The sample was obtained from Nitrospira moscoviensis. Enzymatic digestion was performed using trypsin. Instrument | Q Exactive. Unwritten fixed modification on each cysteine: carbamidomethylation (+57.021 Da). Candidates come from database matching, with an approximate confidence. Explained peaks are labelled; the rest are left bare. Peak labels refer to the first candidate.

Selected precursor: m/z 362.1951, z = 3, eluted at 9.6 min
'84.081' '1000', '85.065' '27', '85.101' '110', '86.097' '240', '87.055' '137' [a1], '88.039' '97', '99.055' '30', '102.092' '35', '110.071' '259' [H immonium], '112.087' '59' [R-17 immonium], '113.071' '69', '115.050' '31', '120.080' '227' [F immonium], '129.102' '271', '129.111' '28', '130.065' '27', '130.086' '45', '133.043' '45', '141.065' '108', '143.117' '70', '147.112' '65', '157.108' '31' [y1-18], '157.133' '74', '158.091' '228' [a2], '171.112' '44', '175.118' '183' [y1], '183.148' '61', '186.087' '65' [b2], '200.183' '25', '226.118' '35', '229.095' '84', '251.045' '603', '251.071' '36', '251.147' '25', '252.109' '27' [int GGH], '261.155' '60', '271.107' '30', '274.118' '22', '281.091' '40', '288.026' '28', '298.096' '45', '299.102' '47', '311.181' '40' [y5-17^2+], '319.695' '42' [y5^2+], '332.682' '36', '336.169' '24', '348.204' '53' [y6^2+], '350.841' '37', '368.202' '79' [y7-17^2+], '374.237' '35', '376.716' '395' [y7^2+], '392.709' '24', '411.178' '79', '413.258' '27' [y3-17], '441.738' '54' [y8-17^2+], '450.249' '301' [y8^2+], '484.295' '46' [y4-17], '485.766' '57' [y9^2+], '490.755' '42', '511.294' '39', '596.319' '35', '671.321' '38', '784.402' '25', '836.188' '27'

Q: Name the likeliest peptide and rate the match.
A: NAFGGHAVRR
How sure: near certain